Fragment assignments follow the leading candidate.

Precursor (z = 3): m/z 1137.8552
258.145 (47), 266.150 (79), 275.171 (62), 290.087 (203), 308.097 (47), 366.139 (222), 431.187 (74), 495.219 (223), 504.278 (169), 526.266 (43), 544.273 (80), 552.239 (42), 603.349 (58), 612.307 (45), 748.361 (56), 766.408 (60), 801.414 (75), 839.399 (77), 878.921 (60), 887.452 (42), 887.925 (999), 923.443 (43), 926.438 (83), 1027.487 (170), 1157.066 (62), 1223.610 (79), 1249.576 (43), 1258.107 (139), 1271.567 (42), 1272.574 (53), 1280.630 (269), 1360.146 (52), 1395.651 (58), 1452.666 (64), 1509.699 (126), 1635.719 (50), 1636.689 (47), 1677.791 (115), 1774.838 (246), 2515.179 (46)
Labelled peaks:
275.17  y2
504.28  y4
603.35  y5
766.41  y6
926.44  y7
1027.49  y8
1223.61  y10
612.31  y10++
1280.63  y11
431.19  b5
544.27  b6
801.41  b9
1635.72  b16
258.15  y2-NH3
526.27  b6-H2O
266.15  int. APP
Likeliest peptide: ASSNAITGVENC(cam)ISC(cam)APPTGGSGPVTC(cam)YVTQQK (prob. 0.90)
Modifications: carbamidomethylation on C12, carbamidomethylation on C15 and carbamidomethylation on C27
Calculated mass: 3410.5541 Da
Error: -3.0 ppm
Protein match: Variant-specific surface protein (DHA2_152010, V6TLA9)
Organism: Giardia intestinalis
Residues the ladder does not order: A1-A5, T7-V9, E10-A16, P17-S22, P24-V25, T30-Q31, Q32-K33

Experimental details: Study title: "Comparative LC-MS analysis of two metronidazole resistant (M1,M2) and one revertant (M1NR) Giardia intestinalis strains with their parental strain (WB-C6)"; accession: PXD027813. The specimen is from Giardia lamblia ATCC 50803. Recorded for this sample: material: trophozoite cells; medium: TYI-S-33; strain: WB-C6; genotype: parental, metronidazole sensitive. enzyme=trypsin. Fragmentation was carried out by HCD, with Q Exactive Plus as the instrument.